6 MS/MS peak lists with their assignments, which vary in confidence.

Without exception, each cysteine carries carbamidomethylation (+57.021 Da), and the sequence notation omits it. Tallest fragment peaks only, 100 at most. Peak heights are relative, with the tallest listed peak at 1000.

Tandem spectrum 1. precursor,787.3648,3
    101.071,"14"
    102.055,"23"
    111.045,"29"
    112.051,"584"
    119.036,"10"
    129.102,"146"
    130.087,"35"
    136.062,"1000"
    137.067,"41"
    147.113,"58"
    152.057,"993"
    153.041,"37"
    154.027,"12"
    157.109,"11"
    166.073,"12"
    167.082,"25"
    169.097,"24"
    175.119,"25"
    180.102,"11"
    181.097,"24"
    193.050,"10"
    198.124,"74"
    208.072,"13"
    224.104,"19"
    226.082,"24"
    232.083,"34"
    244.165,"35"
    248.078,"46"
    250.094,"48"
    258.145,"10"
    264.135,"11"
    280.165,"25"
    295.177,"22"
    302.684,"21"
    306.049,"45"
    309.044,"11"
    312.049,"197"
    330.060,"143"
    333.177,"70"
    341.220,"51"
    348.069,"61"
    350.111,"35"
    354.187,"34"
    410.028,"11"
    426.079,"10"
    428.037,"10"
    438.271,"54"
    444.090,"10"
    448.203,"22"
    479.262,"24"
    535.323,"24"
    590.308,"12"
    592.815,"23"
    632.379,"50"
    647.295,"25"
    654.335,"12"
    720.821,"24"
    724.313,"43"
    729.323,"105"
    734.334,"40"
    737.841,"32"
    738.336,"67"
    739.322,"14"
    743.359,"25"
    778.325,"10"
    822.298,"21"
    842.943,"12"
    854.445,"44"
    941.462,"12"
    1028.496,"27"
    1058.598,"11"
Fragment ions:
* 147.113 = y1
* 244.165 = y2
* 341.220 = y3
* 438.271 = y4
* 535.323 = y5
* 632.379 = y6
* 1058.598 = y11
* 842.943 = y17++
* 129.102 = y1-H2O
* 130.087 = y1-NH3
* 198.124 = b2-H3PO4
* 295.177 = b3-H3PO4
* 101.071 = Imm-Q
* 102.055 = Imm-E
Top candidate: S[Phospho]KPTT[Phospho]PSNEQAGGPSKPPPPPK isolated at M+1 (tentative); or S[Phospho]KPT[Phospho]TPSNEQAGGPSKPPPPPK isolated at M+1 (speculative)
Same sequence; the site is what is uncertain.

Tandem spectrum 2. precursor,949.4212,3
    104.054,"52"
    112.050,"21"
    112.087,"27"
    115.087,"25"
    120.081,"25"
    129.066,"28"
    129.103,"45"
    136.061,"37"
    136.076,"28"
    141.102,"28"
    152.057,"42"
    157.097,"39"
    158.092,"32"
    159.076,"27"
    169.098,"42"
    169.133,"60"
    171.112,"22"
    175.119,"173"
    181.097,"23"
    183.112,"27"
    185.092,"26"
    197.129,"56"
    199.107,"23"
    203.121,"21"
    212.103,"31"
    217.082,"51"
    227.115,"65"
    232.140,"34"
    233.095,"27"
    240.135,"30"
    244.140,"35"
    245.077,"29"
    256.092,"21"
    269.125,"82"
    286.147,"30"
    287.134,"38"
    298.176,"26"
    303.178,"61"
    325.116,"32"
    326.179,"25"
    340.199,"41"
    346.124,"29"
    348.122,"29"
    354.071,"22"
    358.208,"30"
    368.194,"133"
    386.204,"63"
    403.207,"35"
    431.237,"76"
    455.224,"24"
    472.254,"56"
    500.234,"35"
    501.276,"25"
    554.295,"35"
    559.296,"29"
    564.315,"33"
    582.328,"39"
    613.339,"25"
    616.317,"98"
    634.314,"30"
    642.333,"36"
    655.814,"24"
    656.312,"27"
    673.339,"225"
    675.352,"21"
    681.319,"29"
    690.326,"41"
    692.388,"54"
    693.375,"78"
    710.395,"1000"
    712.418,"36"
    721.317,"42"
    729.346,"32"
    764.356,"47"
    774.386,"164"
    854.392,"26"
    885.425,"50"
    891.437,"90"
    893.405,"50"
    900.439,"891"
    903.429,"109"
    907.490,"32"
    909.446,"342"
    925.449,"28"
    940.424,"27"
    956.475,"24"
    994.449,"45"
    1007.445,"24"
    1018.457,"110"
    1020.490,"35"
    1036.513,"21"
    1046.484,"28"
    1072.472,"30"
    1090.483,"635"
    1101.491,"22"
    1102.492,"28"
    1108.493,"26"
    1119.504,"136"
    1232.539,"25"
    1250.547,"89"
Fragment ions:
* 175.119 = y1
* 303.178 = y2
* 431.237 = y3
* 559.296 = y4
* 616.317 = y5
* 673.339 = y6
* 774.386 = y7
* 903.429 = y8
* 1018.457 = y9
* 1119.504 = y10
* 1250.547 = y11
* 157.097 = b2
* 386.204 = b5
* 582.328 = b7
* 885.425 = b10
* 956.475 = b11
* 158.092 = y1-NH3
* 656.312 = y6-NH3
* 1101.491 = y10-H2O
* 1232.539 = y11-H2O
* 368.194 = b5-H2O
* 564.315 = b7-H2O
* 129.103 = a2
* 358.208 = a5
* 287.134 = internal GAGT
* 298.176 = internal TPV
* 346.124 = internal TDE
* 348.122 = internal MTD
* 354.071 = internal S[Phospho]DA
* 500.234 = internal PVTSD
* 104.054 = Imm-M
* 112.087 = Imm-R-NH3
* 1102.492 = y10-H2O M+1
Top candidate: VGAGTPVTSDAVS[Phospho]DASVMTDETGGQQQR isolated at M+2 (tentative); or VGAGTPVTSDAVSDAS[Phospho]VMTDETGGQQQR isolated at M+2 (speculative)
Same sequence; the site is what is uncertain.
From protein: Uncharacterized protein (NCU01910, Q7SH96) | Species: Neurospora crassa

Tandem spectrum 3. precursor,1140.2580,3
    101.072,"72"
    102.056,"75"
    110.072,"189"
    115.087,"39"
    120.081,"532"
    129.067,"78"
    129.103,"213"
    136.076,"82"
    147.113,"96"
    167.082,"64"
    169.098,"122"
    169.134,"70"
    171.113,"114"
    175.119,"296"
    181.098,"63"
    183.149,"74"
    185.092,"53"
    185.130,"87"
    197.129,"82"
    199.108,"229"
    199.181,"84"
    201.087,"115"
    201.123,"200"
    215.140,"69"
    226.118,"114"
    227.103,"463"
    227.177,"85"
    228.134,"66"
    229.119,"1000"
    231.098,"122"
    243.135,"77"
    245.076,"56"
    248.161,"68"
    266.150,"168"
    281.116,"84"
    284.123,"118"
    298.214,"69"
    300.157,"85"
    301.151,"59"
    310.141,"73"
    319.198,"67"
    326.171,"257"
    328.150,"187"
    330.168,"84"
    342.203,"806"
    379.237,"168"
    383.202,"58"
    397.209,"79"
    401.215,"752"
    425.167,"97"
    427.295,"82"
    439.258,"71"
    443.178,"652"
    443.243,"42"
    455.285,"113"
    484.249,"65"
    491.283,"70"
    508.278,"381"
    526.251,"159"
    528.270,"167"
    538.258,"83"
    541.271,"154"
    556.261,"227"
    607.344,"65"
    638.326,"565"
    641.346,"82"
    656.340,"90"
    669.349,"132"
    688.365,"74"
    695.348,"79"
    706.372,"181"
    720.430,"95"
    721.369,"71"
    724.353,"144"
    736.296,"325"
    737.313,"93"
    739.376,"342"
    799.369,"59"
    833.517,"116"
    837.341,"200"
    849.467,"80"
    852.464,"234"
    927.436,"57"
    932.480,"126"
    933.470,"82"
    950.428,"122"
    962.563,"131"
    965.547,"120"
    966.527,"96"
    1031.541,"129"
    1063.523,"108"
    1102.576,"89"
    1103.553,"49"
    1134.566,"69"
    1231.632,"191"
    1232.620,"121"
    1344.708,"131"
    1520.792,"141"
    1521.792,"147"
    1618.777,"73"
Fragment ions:
* 175.119 = y1
* 401.215 = y3
* 736.296 = y6
* 837.341 = y7
* 950.428 = y8
* 1063.523 = y9
* 1618.777 = y14
* 229.119 = b2
* 342.203 = b3
* 455.285 = b4
* 720.430 = b7
* 833.517 = b8
* 962.563 = b9
* 383.202 = y3-H2O
* 484.249 = y4-H3PO4
* 541.271 = y5-H3PO4
* 638.326 = y6-H3PO4
* 739.376 = y7-H3PO4
* 852.464 = y8-H3PO4
* 965.547 = y9-H3PO4
* 1520.792 = y14-H3PO4
* 1031.541 = y19-H3PO4++
* 201.123 = a2
* 427.295 = a4
* 266.150 = internal PPA
* 300.157 = internal EVA
* 310.141 = internal EPT-H2O
* 326.171 = internal PEV
* 328.150 = internal EPT
* 330.168 = internal TDI
* 379.237 = internal LPPA
* 397.209 = internal PEVA
* 443.178 = internal PETD
* 508.278 = internal PPALE
* 526.251 = internal PEVAE
* 556.261 = internal PETDI
* 669.349 = internal PETDIL
* 102.056 = Imm-E
* 1521.792 = y14-H3PO4 M+1
Top candidate: VEILPPALEPTPEVAEIPETDILITPGT[Phospho]PER isolated at M+2 (firm)
Modified residues: phosphorylation on T28 | Intensity explained: 58% | Bonds covered: 13 of 30 | From protein: Shugoshin (sgo-1, Q872U8) | Species: Neurospora crassa

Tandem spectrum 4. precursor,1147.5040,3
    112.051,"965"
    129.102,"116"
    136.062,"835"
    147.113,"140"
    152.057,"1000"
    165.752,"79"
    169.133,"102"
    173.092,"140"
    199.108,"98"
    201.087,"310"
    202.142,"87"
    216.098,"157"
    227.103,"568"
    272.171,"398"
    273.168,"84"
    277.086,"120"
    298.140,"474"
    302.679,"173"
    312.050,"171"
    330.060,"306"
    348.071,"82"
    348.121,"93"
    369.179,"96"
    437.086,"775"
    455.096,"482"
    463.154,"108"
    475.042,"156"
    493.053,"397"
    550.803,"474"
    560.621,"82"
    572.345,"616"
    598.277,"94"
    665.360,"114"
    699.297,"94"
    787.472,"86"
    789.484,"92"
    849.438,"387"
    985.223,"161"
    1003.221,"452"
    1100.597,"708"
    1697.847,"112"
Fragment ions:
* 147.113 = y1
* 572.345 = y6
* 787.472 = y8
* 1100.597 = y11
* 550.803 = y11++
* 665.360 = y14++
* 1697.847 = y18
* 849.438 = y18++
* 201.087 = b2
* 129.102 = y1-H2O
* 699.297 = b7-H3PO4
* 173.092 = a2
* 298.140 = internal PEA
* 369.179 = internal PEAA
Top candidate: AESQAET[Phospho]PNNQDT[Phospho]PVPEAATGAPSESKPATGVK isolated at M+1 (fair); or AES[Phospho]QAETPNNQDT[Phospho]PVPEAATGAPSESKPATGVK isolated at M+1 (speculative)
Same sequence; the site is what is uncertain.
From protein: DNA primase (NCU02232, Q7S4G2) | Species: Neurospora crassa

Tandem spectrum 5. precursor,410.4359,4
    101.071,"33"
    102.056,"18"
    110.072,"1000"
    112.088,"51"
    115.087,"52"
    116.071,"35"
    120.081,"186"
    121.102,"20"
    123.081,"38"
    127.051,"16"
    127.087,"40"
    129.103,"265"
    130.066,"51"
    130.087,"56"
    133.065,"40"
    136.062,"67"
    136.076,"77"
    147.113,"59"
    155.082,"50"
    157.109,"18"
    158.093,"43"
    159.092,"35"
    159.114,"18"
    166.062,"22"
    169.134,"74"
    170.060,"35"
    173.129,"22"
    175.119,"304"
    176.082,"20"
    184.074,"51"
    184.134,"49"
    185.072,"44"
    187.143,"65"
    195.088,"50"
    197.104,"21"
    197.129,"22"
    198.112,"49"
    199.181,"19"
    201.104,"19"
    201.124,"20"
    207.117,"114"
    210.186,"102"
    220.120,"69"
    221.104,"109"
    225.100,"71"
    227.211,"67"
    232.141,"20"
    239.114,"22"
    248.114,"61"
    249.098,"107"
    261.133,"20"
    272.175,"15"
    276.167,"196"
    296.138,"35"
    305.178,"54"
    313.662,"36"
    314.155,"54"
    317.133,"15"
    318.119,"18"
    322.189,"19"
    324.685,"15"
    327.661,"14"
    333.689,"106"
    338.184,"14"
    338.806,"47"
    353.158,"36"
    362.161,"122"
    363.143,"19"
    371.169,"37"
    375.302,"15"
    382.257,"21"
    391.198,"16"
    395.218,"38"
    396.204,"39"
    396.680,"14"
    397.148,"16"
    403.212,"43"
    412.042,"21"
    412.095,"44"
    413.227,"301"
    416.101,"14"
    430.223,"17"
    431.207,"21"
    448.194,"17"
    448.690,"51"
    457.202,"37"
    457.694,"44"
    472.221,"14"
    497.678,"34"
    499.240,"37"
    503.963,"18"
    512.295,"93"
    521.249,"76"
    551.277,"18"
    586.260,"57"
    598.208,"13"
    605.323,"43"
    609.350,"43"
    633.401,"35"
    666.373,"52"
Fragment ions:
* 175.119 = y1
* 276.167 = y2
* 413.227 = y3
* 207.117 = y3++
* 512.295 = y4
* 609.350 = y5
* 305.178 = y5++
* 666.373 = y6
* 333.689 = y6++
* 391.198 = y7++
* 353.158 = b3
* 157.109 = y1-H2O
* 158.093 = y1-NH3
* 395.218 = y3-H2O
* 396.204 = y3-NH3
* 198.112 = y3-H2O++
* 324.685 = y6-H2O++
* 248.114 = b2-H2O
* 249.098 = b2-NH3
* 101.071 = a1
* 127.087 = internal GP-CO
* 155.082 = internal GP
* 169.134 = internal PV-CO
* 173.129 = internal SI-CO
* 197.104 = internal HS-CO
* 197.129 = internal PV
* 201.124 = internal SI
* 221.104 = internal HT-H2O
* 225.100 = internal HS
* 239.114 = internal HT
* 338.184 = internal HSI
* 397.148 = internal HSN[Deamidated]G
* 110.072 = Imm-H
* 112.088 = Imm-R-NH3
Top candidate: QHSIS[Phospho]HSN[Deamidated]GPVHTR isolated at M+1 (fair)

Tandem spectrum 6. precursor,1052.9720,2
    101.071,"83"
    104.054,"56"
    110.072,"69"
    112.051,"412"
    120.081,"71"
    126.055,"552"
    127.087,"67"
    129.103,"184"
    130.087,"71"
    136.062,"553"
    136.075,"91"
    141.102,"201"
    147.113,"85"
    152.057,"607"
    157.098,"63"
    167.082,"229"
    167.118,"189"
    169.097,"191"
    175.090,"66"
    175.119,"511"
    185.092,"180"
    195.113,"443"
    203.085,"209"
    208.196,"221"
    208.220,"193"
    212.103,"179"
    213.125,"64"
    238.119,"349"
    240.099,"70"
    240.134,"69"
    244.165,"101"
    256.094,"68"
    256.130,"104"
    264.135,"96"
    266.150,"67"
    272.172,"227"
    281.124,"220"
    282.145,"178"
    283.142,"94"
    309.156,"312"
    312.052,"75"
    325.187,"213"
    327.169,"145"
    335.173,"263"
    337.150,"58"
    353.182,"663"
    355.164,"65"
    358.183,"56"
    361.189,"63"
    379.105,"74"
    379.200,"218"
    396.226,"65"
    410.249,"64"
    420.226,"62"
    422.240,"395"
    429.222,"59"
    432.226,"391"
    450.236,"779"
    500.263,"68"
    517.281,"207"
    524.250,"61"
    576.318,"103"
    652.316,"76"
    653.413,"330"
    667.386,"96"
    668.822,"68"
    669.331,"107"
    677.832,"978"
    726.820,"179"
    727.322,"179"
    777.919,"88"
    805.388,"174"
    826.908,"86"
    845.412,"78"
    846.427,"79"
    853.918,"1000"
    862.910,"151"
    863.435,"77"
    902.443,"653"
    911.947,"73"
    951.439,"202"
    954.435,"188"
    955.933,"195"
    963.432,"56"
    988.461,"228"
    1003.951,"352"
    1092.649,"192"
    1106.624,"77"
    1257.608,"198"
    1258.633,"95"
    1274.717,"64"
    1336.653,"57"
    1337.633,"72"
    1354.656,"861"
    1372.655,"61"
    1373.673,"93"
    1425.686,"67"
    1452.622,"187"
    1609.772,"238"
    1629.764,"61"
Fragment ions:
* 175.119 = y1
* 1452.622 = y14
* 726.820 = y14++
* 951.439 = y19++
* 203.085 = b2
* 652.316 = b7
* 846.427 = b9
* 358.183 = y3-H3PO4
* 429.222 = y4-H3PO4
* 500.263 = y5-H3PO4
* 988.461 = y10-H3PO4
* 1257.608 = y13-H3PO4
* 1354.656 = y14-H3PO4
* 677.832 = y14-H3PO4++
* 1425.686 = y15-H3PO4
* 1609.772 = y17-H3PO4
* 805.388 = y17-H3PO4++
* 853.918 = y18-H3PO4++
* 902.443 = y19-H3PO4++
* 175.090 = a2
* 238.119 = internal PSA-H2O
* 256.130 = internal PSA
* 264.135 = internal PPS-H2O
* 266.150 = internal APP
* 282.145 = internal PPS
* 353.182 = internal PPSA
* 379.200 = internal PPPS
* 450.236 = internal PPPSA
* 104.054 = Imm-M
* 727.322 = y14++ M+1
Top candidate: AMPPPSAPPTAAAMTNAANS[Phospho]R isolated at M+1 (good)
Modified residues: phosphorylation on S20 | Intensity explained: 44% | Bonds covered: 4 of 20 | From protein: SOM1 protein (NCU05791, V5IKI4) | Species: Neurospora crassa

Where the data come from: In terms of species, the sample is from Neurospora crassa. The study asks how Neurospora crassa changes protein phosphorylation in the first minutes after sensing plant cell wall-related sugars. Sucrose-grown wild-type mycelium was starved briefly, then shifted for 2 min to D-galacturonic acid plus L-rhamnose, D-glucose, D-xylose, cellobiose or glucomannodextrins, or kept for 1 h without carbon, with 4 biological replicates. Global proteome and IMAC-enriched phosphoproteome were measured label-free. The protease used was trypsin. Source instrument: Q Exactive.